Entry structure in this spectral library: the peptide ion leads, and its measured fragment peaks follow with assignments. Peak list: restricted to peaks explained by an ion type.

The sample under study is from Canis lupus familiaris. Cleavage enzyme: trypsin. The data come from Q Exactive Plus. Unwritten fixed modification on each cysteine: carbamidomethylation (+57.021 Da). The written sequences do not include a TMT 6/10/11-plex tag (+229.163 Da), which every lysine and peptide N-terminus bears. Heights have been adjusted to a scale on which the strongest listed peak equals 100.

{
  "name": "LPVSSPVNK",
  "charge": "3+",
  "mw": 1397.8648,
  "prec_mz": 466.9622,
  "MZ": [490.32, 343.25, 230.17, 376.28, 169.13, 589.39, 695.43, 713.44, 315.26, 539.37, 608.40, 686.44, 626.41, 197.13, 343.72, 685.44, 473.29, 440.31, 511.38, 598.41],
  "intensity": [100, 87, 83, 51, 47, 28, 24, 24, 23, 23, 20, 20, 19, 18, 17, 13, 7, 7, 6, 5],
  "ann": ["y_2", "b_1", "tag ion", "y_1", "int(PV-CO)", "y_3", "b_5-H2O", "b_5", "a_1", "b_3", "b_4-H2O", "y_4", "b_4", "int(PV)", "y_4++", "a_5", "y_2-NH3", "b_2", "a_3", "a_4"]
}
Probability correct: 99%

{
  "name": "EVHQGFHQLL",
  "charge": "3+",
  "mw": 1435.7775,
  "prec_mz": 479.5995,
  "MZ": [110.07, 230.17, 101.07, 458.28, 359.21, 390.71, 595.34, 532.78, 927.49, 120.08, 430.29, 464.25, 899.49, 780.42, 132.10, 298.17, 331.22, 470.21, 266.12, 723.40],
  "intensity": [100, 28, 24, 18, 17, 16, 11, 10, 8, 8, 6, 5, 5, 5, 5, 4, 4, 4, 3, 3],
  "ann": ["H immonium", "tag ion", "Q immonium", "b_2", "b_1", "b_5++", "b_3", "b_7++", "b_6", "F immonium", "a_2", "b_6++", "a_6", "b_5", "y_1", "b_3++", "a_1", "int(HQGF)", "int(HQ)", "b_4"]
}
Probability correct: 99%

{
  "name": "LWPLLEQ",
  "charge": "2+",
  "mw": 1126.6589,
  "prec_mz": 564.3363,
  "MZ": [230.17, 529.33, 147.08, 343.26, 739.47, 159.09, 315.26, 258.11, 711.48, 626.39, 102.05, 852.56],
  "intensity": [100, 47, 31, 29, 25, 20, 17, 16, 12, 12, 9, 9],
  "ann": ["tag ion", "b_2", "y_1", "b_1", "b_4", "W immonium", "a_1", "y_2-H2O", "a_4", "b_3", "E immonium", "b_5"]
}
Probability correct: 98%